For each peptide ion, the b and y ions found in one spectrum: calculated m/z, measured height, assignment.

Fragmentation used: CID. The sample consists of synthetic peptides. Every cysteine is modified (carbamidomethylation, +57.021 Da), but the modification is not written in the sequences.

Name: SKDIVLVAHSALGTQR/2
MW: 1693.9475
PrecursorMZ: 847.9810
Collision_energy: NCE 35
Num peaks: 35
303.178 2 y(2)
331.161 5 b(3)
404.225 6 y(3)
435.233 2 y(8)^2
444.245 9 b(4)
461.247 15 y(4)
482.285 3 b(9)^2
520.286 3 y(10)^2
543.314 14 b(5)
561.319 4 b(11)^2
574.331 9 y(5)
626.362 5 y(12)^2
645.368 21 y(6)
646.372 10 b(13)^2
656.398 19 b(6)
682.904 13 y(13)^2
732.400 51 y(7)
740.418 18 y(14)^2
755.466 35 b(7)
804.465 11 y(15)^2
826.503 36 b(8)
869.459 66 y(8)
940.496 100 y(9)
963.562 27 b(9)
1039.564 61 y(10)
1050.594 15 b(10)
1121.631 9 b(11)
1152.648 50 y(11)
1234.715 18 b(12)
1251.717 23 y(12)
1291.737 6 b(13)
1364.801 2 y(13)
1392.785 1 b(14)
1479.828 3 y(14)
1520.843 7 b(15)

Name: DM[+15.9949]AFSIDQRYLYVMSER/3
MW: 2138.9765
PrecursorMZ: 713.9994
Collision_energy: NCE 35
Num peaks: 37
263.070 8 b(2)
304.162 1 y(2)
311.155 1 y(5)^2
334.107 13 b(3)
391.194 5 y(3)
392.687 2 y(6)^2
449.229 1 y(7)^2
481.175 7 b(4)
522.234 15 y(4)
540.743 6 b(9)^2
568.207 12 b(5)
608.811 13 y(9)^2
621.302 23 y(5)
622.274 20 b(10)^2
672.840 34 y(10)^2
678.816 26 b(11)^2
681.291 9 b(6)
730.354 22 y(11)^2
760.348 19 b(12)^2
784.366 36 y(6)
786.896 15 y(12)^2
796.318 8 b(7)
809.882 15 b(13)^2
830.412 70 y(13)^2
875.402 6 b(14)^2
897.450 9 y(7)
903.946 50 y(14)^2
924.377 1 b(8)
939.464 100 y(15)^2
983.440 3 b(16)^2
1012.982 1 y(16)^2
1060.513 2 y(8)
1080.478 1 b(9)
1216.614 1 y(9)
1243.541 1 b(10)
1356.625 1 b(11)
1519.689 1 b(12)

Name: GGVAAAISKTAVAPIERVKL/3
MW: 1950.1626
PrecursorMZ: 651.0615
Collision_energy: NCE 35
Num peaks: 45
214.119 4 b(3)
258.187 1 y(4)^2
260.197 3 y(2)
285.156 5 b(4)
356.193 9 b(5)
359.265 2 y(3)
378.224 1 b(9)^2
379.250 1 y(6)^2
427.777 64 y(7)^2
463.295 26 y(8)^2
464.267 8 b(11)^2
512.829 10 y(9)^2
513.801 16 b(12)^2
515.366 10 y(4)
540.314 15 b(7)
548.348 3 y(10)^2
549.319 14 b(13)^2
597.846 6 b(14)^2
598.872 20 y(11)^2
627.346 13 b(8)
644.409 6 y(5)
654.388 1 b(15)^2
662.919 6 y(12)^2
706.435 29 y(13)^2
718.909 1 b(16)^2
755.441 7 b(9)
757.493 10 y(6)
762.977 37 y(14)^2
796.960 5 b(17)^2
798.496 67 y(15)^2
834.014 57 y(16)^2
846.494 23 b(18)^2
854.546 100 y(7)
856.489 15 b(10)
869.533 38 y(17)^2
910.541 41 b(19)^2
925.583 20 y(8)
927.526 28 b(11)
947.578 1 y(19)^2
1024.651 6 y(9)
1026.594 17 b(12)
1095.688 1 y(10)
1097.631 24 b(13)
1196.736 1 y(11)
1307.768 1 b(15)